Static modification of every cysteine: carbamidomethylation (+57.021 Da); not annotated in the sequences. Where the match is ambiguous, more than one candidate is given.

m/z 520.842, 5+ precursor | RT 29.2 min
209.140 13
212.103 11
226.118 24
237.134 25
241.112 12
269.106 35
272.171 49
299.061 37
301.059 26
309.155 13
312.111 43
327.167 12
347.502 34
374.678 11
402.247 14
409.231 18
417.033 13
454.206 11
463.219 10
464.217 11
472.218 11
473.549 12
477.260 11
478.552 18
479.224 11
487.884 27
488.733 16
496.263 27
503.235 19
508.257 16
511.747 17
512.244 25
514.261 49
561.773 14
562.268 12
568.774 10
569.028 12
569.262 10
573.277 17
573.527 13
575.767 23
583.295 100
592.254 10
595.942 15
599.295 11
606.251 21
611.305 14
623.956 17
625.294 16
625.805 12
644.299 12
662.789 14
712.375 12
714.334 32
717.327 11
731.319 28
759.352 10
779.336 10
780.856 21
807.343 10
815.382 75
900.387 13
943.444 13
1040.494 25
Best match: [Carbamyl]-MHPNYGHGHHIHVPQTMSSHPR
Posterior probability: 99%
Modifications: carbamylation on the N-terminus
Chemical formula: C111H162N40O30S2
Calculated mass: 2599.1822 Da
Bonds covered: 12 of 21
Taxon: Homo sapiens
Peak identities: int. HV-28 at 209.14 | int. PN at 212.10 | int. PQ at 226.12 | int. HV at 237.13 | y2 at 272.17 | int. PQT-18 at 309.16 | b2 at 312.11 | int. PQT at 327.17 | y9^3 at 347.50 | y3 at 409.23 | y8-18^2 at 463.22 | y8^2 at 472.22 | b12^3 at 487.88 | y4 at 496.26 | y9-18^2 at 511.75 | y10-17^2 at 561.77 | y5 at 583.30 | b15^3 at 595.94 | b10^2 at 606.25 | b11^2 at 662.79 | y6 at 714.33 | b12^2 at 731.32 | b13^2 at 780.86 | y7 at 815.38 | y8 at 943.44 | y9 at 1040.49

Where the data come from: The sample is from Homo sapiens. Proteins were cut into peptides with trypsin. Precursors were fragmented using HCD.